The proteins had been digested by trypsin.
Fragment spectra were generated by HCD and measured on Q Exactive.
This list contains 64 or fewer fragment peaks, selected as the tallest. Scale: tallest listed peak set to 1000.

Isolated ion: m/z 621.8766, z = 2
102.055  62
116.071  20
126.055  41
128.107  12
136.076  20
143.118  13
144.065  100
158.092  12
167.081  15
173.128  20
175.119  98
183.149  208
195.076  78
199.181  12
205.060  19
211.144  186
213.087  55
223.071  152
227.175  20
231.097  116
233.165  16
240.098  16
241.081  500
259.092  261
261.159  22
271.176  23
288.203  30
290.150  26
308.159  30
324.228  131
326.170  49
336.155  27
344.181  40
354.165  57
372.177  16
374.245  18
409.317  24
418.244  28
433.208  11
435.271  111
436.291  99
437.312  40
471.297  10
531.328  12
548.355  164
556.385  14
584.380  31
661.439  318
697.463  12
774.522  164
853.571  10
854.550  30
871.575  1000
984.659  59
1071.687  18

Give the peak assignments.
y7: 871.575
b2-18: 241.081
y5: 661.439
b2: 259.092
internal LP-28: 183.149
internal LP: 211.144
y4: 548.355
y6: 774.522
internal LPL: 324.228
a2: 231.097
y3: 435.271
a1: 144.065
y7(2+): 436.291
y1: 175.119
immonium E: 102.055
y8: 984.659
b3-18: 354.165
a3: 344.181
internal LPLL: 437.312
internal PLLIF: 584.380
y7-17: 854.550
y2: 288.203
y3-17: 418.244
y2-17: 271.176
internal IF: 261.159
internal LL: 227.175
internal LIF: 374.245
y9: 1071.687
b3: 372.177
internal IF-28: 233.165
y1-17: 158.092
internal LL-28: 199.181
y4-17: 531.328
internal PLLIFL: 697.463

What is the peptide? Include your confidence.
(+42.01)-ESLPLLIFLR [fairly high, 90%]